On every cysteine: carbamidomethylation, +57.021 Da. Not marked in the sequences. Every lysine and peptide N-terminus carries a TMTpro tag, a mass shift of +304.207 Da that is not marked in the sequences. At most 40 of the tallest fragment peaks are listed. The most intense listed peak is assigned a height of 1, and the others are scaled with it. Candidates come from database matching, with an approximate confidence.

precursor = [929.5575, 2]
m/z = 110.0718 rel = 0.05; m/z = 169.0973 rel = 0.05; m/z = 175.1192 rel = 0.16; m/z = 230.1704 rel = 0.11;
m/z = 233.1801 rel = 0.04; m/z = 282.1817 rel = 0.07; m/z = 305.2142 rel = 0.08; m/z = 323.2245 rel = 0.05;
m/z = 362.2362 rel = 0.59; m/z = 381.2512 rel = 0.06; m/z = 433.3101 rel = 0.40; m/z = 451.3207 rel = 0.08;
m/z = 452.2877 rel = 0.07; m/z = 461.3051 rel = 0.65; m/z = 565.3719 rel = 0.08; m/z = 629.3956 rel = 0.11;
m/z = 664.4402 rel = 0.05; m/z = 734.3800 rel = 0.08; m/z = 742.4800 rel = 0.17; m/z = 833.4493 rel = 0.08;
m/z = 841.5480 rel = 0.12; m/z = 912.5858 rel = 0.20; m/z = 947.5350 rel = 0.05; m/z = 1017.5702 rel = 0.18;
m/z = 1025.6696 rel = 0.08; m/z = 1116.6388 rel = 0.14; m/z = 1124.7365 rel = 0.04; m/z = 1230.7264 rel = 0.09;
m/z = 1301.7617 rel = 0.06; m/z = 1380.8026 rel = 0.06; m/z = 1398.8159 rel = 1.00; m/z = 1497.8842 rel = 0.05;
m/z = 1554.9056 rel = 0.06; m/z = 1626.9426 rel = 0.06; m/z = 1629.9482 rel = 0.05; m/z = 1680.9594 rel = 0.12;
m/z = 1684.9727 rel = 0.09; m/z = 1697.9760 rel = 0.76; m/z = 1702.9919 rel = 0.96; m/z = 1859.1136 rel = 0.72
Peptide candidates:
* GVPALVALVASSQSVR, very high
Formula: C76[13C]7H145N21[15N]2O24; Error: -0.2 ppm; Matched intensity: 42%; Bond coverage: 9 of 15; Source protein: Splicing regulator ARVCF (ARVCF, O00192); Protein's organism: Homo sapiens
Annotated peaks:
175.1192  y1
734.3800  y7
833.4493  y8
1017.5702  y10
1116.6388  y11
362.2362  b1
461.3051  b2
629.3956  b4
742.4800  b5
841.5480  b6
912.5858  b7
1025.6696  b8
1124.7365  b9
433.3101  a2
282.1817  internal-PAL
381.2512  internal-VPAL
452.2877  internal-PALVA
565.3719  internal-PALVAL
305.2142  intact tag

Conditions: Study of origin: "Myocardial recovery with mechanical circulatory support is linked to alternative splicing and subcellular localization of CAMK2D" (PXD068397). In terms of species, the sample is from Homo sapiens. Digestion of the proteins employed trypsin. Measured on Q Exactive HF-X. The peak lists were processed by MaxQuant, which moves fragments of known charge to their 1+ m/z.